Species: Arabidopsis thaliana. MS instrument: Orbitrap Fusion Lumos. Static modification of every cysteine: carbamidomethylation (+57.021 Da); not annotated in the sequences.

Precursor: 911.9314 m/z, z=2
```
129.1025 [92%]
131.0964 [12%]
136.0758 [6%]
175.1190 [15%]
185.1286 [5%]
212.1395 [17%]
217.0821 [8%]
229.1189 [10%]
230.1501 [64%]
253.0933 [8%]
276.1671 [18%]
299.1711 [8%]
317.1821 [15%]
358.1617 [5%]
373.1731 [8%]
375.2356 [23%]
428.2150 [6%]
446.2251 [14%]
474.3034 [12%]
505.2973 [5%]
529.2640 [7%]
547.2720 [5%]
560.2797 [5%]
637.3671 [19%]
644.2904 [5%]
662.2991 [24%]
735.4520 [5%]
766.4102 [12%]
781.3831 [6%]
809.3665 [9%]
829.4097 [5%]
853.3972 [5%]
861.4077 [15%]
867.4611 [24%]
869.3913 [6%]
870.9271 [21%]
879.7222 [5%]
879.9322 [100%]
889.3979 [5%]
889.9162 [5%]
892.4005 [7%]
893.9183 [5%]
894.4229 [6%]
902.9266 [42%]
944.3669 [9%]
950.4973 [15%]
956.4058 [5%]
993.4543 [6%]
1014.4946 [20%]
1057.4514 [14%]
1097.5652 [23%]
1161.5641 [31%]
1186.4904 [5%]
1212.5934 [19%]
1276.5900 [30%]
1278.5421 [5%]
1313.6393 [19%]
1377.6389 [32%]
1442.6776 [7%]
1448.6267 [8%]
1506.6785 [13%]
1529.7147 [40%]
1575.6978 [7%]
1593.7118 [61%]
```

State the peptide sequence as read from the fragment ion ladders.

Precursor record: m/z 911.9314 | charge 2+ | neutral mass 1821.848 Da.

y ladder (C-terminus first), start = water + proton (19.018):
y1 175.1190: +156.1012 = R
y2 276.1671: +101.0481 = T
y3 375.2356: +99.0685 = V
y4 474.3034: +99.0678 = V
y5 637.3671: +163.0637 = Y
y6 766.4102: +129.0431 = E
y7 867.4611: +101.0509 = T
y8 1014.4946: +147.0335 = M(+15.99)
y9 1161.5641: +147.0695 = F
y10 1276.5900: +115.0259 = D
y11 1377.6389: +101.0489 = T
y12 1506.6785: +129.0396 = E
y13 1593.7118: +87.0333 = S
Step from the last y ion to MH+: 229.14 = perhaps K + T (order unknown)

With a proton (1.007) as the starting point, the b ladder from the N-terminus reads:
b2 230.1501: +229.1428 = perhaps K + T (order unknown)
b3 317.1821: +87.0320 = S
b4 446.2251: +129.0430 = E
b5 547.2720: +101.0469 = T
b6 662.2991: +115.0271 = D
b7 809.3665: +147.0674 = F
b8 956.4058: +147.0393 = M(+15.99)
b9 1057.4514: +101.0456 = T
b10 1186.4904: +129.0390 = E
b12 1448.6267: +262.1363 = perhaps V + Y (order unknown)
Final b -> MH+ less water: 356.22 = a gap of unknown composition

Together the steps give <gap 229.1428>SETDFM[Oxidation]TEYVVTR, with each open stretch written as its mass.

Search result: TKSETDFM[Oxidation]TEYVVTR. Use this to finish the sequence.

229.1428 = TK (calculated 229.143)
Total: 1821.845 Da calculated, 1821.848 Da from the precursor.

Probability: 99%
Fragment assignments: 136.0758 = immonium Y; 175.1190 = y1; 212.1395 = b2-H2O; 217.0821 = internal-SE; 230.1501 = b2; 276.1671 = y2; 299.1711 = b3-H2O; 317.1821 = b3; 375.2356 = y3; 428.2150 = b4-H2O; 446.2251 = b4; 474.3034 = y4; 529.2640 = b5-H2O; 547.2720 = b5; 637.3671 = y5; 644.2904 = b6-H2O; 662.2991 = b6; 766.4102 = y6; 781.3831 = a7; 809.3665 = b7; 829.4097 = y14-CH4SO++; 861.4077 = y14++; 867.4611 = y7; 879.9322 = prec-CH4SO++; 892.4005 = b8-CH4SO; 902.9266 = prec-H2O++; 950.4973 = y8-CH4SO; 956.4058 = b8; 993.4543 = b9-CH4SO; 1014.4946 = y8; 1057.4514 = b9; 1097.5652 = y9-CH4SO; 1161.5641 = y9; 1186.4904 = b10; 1212.5934 = y10-CH4SO; 1276.5900 = y10; 1313.6393 = y11-CH4SO; 1377.6389 = y11; 1442.6776 = y12-CH4SO; 1448.6267 = b12; 1506.6785 = y12; 1529.7147 = y13-CH4SO; 1575.6978 = y13-H2O; 1593.7118 = y13